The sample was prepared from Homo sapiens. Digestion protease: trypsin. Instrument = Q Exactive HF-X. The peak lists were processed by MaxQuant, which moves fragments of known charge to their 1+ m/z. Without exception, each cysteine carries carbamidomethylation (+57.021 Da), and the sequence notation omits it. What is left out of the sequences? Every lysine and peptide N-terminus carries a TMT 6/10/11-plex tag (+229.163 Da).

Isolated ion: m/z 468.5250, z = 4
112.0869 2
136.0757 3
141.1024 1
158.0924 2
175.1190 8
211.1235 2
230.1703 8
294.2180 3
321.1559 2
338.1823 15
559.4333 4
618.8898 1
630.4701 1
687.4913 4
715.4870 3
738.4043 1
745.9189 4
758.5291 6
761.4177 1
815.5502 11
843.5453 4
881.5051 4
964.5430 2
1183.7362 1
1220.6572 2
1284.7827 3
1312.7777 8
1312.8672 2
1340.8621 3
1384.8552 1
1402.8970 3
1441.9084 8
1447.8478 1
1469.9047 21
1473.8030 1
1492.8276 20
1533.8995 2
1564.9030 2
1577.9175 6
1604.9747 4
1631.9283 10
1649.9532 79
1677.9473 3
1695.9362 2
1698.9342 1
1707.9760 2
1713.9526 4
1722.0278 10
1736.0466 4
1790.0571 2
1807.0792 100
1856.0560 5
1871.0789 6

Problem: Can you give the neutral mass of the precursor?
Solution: Mass (neutral) 1870.071 Da, computed as (m/z − 1.00728) × 4.

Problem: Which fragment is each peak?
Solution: 175.1190 y1+ +R, 338.1823 y2+ +Y, 881.5051 y5+ +GKE, 294.2180 b1++ +K, 715.4870 b2+ +Q, 843.5453 b3+ +Q, 1533.8995 b7+, 158.0924 y1-NH3+, 321.1559 y2-NH3+, 964.5430 y6-CH4SO+, 1220.6572 y8-CH4SO+, 1340.8621 b6-CH4SO+, 1469.9047 b7-CH4SO+, 559.4333 a1+, 687.4913 a2+, 815.5502 a3+, 1871.0789 precursor+, 112.0869 immonium R-NH3, 136.0757 immonium Y, 230.1703 intact tag

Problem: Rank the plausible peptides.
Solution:
#1 KQQM[Oxidation]GKEYR (confident)

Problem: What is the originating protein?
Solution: 14-3-3 protein beta/alpha (YWHAB, P31946), residues 77 to 85.

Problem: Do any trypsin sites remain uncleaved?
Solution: The enzyme failed to cut after K1 and K6, giving a count of 2.

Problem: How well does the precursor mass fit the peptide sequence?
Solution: m/z calculated: 468.5249. Resulting error: +0.3 ppm.

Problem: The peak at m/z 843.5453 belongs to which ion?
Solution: The ion b3+ gives the peak at m/z 843.5453; it corresponds to the first 3 residues (KQQ), charge 1+.